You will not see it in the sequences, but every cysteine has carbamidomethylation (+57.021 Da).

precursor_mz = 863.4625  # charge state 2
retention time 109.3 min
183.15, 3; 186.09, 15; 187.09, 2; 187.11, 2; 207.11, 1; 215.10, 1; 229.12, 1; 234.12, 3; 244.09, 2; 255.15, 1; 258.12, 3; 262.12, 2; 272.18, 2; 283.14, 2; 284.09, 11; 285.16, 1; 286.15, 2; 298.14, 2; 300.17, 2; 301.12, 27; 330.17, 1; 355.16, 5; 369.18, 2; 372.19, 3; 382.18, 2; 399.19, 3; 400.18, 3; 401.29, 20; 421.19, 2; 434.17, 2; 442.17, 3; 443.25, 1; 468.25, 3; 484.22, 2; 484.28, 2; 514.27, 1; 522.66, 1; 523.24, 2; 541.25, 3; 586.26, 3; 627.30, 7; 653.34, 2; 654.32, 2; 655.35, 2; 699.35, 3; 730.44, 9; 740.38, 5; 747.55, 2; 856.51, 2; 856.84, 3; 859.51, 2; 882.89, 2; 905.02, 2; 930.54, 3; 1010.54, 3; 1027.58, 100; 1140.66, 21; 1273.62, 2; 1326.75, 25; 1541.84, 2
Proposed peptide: GQDVWLPAETLDLIR (0.99)
Elemental formula: C78H124N20O24 | Error: +0.4 ppm | Explained intensity: 77% | Cleavages seen: 7 of 14 | Observed mass: 1724.910 Da
Peak annotations:
1027.58,y9+
301.12,b3+
1326.75,y11+
1140.66,y10+
401.29,y3+
186.09,b2+
284.09,b3-NH3+
730.44,y6+
627.30,int(PAETLD)
586.26,b5+
699.35,b6+
372.19,a4+
400.18,b4+
399.19,int(PAET)
244.09,int(QD)
272.18,int(WL-CO)
298.14,int(PAE)
187.11,int(DV-CO)
300.17,int(WL)
382.18,b4-H2O+
443.25,int(TLDL)
215.10,int(DV)
229.12,int(LD)

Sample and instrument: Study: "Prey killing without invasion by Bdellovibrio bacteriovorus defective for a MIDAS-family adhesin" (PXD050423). Sample details: organism: Escherichia coli prey with Bdellovibrio bacteriovorus predator; strain: B. bacteriovorus HD100 Δbd0875 on E. coli S17-1; material: empty bdelloplasts enriched by Percoll gradient; genotype: predator deletion of bd0875 (MIDAS adhesin). Protease: trypsin. Peptides were fragmented with HCD and the spectra were recorded on Q Exactive.